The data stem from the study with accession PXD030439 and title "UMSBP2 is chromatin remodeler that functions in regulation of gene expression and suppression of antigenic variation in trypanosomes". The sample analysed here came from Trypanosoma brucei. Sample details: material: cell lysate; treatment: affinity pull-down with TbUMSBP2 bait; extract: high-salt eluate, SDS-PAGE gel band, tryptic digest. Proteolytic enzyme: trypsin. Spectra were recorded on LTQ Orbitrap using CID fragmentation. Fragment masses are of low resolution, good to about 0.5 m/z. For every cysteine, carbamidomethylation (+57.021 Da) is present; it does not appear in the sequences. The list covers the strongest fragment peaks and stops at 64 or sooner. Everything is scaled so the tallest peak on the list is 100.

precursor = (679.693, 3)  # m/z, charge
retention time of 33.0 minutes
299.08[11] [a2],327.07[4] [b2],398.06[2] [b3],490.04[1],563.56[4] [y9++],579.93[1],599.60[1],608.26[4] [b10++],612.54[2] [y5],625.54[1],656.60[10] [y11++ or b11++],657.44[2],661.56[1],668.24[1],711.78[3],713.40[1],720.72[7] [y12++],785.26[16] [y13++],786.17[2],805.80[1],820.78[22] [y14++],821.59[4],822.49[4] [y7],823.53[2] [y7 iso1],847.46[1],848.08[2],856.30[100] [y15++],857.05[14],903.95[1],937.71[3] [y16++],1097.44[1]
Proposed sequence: YYAAEQGEFRPLPVLQR
Chance of being right: 0.99
Explained intensity: 83%
From protein: Eukaryotic translation initiation factor 3 subunit L (Tb10.70.2570, Q38BD7)
Taxon: Trypanosoma brucei
Observed mass: 2036.057 Da